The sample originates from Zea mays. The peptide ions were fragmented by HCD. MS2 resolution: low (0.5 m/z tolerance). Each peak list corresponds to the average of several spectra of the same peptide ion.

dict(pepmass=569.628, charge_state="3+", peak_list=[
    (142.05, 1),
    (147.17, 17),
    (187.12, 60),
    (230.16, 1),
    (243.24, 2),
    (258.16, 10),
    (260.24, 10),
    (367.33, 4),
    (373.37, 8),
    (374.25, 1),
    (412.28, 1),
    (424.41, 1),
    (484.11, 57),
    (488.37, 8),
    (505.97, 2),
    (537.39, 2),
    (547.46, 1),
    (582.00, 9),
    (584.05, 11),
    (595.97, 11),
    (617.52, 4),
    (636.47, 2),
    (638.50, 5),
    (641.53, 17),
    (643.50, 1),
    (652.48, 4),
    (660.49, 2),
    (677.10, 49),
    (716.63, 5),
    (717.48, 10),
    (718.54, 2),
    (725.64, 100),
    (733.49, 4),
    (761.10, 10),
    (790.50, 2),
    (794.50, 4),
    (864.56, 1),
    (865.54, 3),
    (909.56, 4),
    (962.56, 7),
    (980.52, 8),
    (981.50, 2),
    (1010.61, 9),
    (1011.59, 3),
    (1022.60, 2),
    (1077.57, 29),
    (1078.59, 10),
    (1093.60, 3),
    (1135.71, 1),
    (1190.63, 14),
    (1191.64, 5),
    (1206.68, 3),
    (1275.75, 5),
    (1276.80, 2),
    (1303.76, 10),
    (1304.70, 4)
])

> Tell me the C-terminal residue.
That is lysine (K).

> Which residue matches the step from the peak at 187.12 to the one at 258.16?
The residue matching the gap of 71.04 is alanine (A), residue mass 71.04.

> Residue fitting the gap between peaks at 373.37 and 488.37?
The observed gap, 115.00, agrees with the residue mass of aspartate (D), 115.03.

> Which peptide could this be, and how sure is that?
DAAPADRPPVGGDDLLK
Conf.: 99%

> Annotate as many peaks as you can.
- y(14)++, 725.64
- b(2)+, 187.12
- y(14)+++, 484.11
- y(13)++, 677.10
- y(12)++, 641.53
- y(1)+, 147.17
- y(11)++, 584.05
- y(2)+, 260.24
- b(3)+, 258.16
- y(7)+, 717.48
- y(15)++, 761.10
- y(10)+, 1010.61
- y(3)+, 373.37
- y(4)+, 488.37
- y(14)-H2O++, 716.63
- b(8)+, 794.50
- y(10)+ 13C, 1011.59
- y(7)+ 13C, 718.54
- y(10)++, 505.97
- y(3)+ 13C, 374.25